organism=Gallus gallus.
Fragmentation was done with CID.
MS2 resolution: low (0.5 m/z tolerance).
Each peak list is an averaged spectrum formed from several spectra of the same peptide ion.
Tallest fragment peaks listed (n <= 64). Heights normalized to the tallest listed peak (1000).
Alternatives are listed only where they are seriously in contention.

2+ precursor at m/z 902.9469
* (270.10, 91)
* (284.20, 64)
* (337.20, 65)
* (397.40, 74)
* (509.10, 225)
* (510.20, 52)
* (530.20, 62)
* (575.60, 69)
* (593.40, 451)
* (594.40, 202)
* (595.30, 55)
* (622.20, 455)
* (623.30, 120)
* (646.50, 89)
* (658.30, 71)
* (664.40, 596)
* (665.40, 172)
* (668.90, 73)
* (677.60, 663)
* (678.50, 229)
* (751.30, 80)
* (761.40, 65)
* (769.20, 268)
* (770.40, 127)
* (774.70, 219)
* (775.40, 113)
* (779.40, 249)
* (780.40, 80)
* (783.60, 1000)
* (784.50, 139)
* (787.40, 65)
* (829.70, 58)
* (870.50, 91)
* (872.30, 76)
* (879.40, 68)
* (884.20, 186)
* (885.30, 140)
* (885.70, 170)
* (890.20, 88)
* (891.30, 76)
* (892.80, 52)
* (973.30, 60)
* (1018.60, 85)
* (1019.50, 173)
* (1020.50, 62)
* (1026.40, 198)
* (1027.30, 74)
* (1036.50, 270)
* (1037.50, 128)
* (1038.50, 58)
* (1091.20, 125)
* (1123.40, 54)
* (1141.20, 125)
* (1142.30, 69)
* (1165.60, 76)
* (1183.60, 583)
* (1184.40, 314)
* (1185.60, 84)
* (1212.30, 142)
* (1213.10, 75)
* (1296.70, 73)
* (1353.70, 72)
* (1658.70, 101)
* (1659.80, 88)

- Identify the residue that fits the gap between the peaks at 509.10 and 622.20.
  The spacing comes out at 113.10. That corresponds to leucine or isoleucine (L/I), residue mass 113.08.

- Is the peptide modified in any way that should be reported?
  Yes, it has cyclisation to pyroglutamate on Q1.

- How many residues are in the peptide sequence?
  It contains 16 residues.

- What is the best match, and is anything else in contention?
  Q(pyro)QPDGLFQEDAPVIHK [0.99]

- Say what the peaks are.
  284.20 → y2
397.40 → y3
593.40 → y5
664.40 → y6
779.40 → y7
1036.50 → y9
1183.60 → y10
1296.70 → y11
1353.70 → y12
677.60 → y12(2+)
783.60 → y14(2+)
337.20 → b3
509.10 → b5
622.20 → b6
769.20 → b7
1026.40 → b9
1658.70 → b15
761.40 → y7-18
1019.50 → y9-17
1165.60 → y10-18
751.30 → b7-18
879.40 → b8-18
1123.40 → b10-18
510.20 → b5 M+1
594.40 → y5 M+1
623.30 → b6 M+1
665.40 → y6 M+1
780.40 → y7 M+1
1020.50 → y9-17 M+1
1027.30 → b9 M+1
1037.50 → y9 M+1
1184.40 → y10 M+1
1659.80 → b15 M+1